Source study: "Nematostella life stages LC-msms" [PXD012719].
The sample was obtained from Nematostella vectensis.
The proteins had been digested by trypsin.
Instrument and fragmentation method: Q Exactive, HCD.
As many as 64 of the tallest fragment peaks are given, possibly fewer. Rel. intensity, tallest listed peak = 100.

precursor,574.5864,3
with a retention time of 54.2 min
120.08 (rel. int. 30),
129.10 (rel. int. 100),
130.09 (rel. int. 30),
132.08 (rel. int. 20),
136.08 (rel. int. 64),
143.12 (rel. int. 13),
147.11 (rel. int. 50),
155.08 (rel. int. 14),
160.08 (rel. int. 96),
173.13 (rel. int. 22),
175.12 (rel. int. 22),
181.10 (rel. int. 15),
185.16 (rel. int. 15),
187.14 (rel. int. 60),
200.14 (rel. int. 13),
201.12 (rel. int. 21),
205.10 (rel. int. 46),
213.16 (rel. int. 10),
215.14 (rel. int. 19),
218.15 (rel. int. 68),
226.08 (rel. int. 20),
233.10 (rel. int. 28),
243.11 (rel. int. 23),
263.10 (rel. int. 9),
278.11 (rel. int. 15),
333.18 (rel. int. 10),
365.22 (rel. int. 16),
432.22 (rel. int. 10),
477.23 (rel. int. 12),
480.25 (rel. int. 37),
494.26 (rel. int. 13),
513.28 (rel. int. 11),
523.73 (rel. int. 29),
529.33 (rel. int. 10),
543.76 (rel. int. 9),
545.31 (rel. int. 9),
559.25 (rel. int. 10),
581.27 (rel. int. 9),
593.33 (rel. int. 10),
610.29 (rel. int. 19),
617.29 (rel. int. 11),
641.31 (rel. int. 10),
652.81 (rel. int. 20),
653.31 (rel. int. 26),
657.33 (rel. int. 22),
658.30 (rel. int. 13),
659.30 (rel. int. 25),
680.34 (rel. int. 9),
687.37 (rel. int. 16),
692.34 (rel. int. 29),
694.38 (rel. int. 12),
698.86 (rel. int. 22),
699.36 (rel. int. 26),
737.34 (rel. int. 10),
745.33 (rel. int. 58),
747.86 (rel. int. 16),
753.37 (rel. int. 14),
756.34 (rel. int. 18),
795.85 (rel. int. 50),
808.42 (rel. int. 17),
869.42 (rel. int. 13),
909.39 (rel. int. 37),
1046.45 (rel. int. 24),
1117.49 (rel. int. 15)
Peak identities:
m/z 120.08: imm F
m/z 129.10: y1-H2O
m/z 130.09: y1-NH3
m/z 147.11: y1
m/z 200.14: y2-H2O
m/z 201.12: y2-NH3
m/z 205.10: a2
m/z 218.15: y2
m/z 233.10: b2
m/z 365.22: y3
m/z 477.23: y4-NH3
m/z 494.26: y4
m/z 523.73: y9++
m/z 559.25: y10++
m/z 659.30: y12++
m/z 737.34: y6
m/z 745.33: y14++
m/z 795.85: y15++
m/z 909.39: y8
m/z 1046.45: y9
m/z 1117.49: y10
Candidate peptides:
1. MTGDSLAHGDQDEFAK: confident
PTMs: none | Chemical formula: C71H108N20O28S | Precursor error: +0.6 ppm | Backbone bonds with an ion: 11 of 15 | Species: Nematostella vectensis